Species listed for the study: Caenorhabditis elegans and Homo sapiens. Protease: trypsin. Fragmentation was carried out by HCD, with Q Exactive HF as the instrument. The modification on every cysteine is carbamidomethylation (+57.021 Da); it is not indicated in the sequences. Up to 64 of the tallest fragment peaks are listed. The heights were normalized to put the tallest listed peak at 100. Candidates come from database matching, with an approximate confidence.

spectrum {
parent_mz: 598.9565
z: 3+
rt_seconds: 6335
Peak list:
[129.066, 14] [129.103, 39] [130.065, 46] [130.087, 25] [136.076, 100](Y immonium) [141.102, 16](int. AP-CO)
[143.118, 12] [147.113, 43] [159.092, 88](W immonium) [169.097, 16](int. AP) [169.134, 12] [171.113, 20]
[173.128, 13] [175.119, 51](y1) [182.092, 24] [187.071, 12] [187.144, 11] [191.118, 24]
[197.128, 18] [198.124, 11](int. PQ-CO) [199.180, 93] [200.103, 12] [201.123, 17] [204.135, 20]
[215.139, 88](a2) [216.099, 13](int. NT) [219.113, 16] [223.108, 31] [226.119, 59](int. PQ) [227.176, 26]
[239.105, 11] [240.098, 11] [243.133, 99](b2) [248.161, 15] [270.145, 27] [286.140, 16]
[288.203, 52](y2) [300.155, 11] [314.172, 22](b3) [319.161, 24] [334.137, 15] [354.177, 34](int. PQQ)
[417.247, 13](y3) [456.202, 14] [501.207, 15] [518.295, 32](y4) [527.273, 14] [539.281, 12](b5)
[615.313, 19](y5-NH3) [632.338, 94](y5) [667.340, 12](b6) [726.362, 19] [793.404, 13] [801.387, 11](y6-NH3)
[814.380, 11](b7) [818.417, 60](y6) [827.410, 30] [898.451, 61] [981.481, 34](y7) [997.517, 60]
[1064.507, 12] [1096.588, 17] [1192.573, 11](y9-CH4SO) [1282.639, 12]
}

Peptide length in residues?
It contains 14 residues.

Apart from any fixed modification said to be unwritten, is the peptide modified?
Yes, it carries oxidation on M7.

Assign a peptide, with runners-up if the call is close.
LEAPQQM(ox)YWNTELR (0.99)